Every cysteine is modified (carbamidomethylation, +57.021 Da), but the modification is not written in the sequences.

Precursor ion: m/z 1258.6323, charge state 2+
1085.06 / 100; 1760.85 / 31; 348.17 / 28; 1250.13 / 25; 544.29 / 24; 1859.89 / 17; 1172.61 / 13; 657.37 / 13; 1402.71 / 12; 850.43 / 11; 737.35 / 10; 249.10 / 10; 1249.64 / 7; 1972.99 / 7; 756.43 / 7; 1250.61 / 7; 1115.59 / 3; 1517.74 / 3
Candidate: (pyro)-QHVPVLVNEDMVGHKLGEFAGTR
Est. probability: 90%
Modifications: cyclisation to pyroglutamate on the N-terminus
Molecular formula: C111H174N32O33S
Intensity explained: 98%
Cleavages seen: 11 of 22
Taxon: Pseudomonas putida
Measured neutral mass: 2515.250 Da
Ions assigned:
- 737.35: y7
- 850.43: y8
- 1115.59: y10
- 1172.61: y11
- 1402.71: y13
- 1517.74: y14
- 1760.85: y16
- 1859.89: y17
- 1972.99: y18
- 1085.06: y20(2+)
- 249.10: b2
- 348.17: b3
- 544.29: b5
- 657.37: b6
- 756.43: b7
- 1249.64: parent-18(2+)
- 1250.13: parent-17(2+)

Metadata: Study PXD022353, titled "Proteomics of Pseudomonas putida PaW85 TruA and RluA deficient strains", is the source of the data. The sample was sourced from Pseudomonas putida KT2440. Sample conditions: strain: PaW85 (KT2440 isogenic); material: whole cells; genotype: rluA deletion; medium: M9 glucose + casamino acids; time: mid-log phase. The protein sample was treated with trypsin for digestion. Tandem mass spectra were obtained on LTQ Orbitrap XL.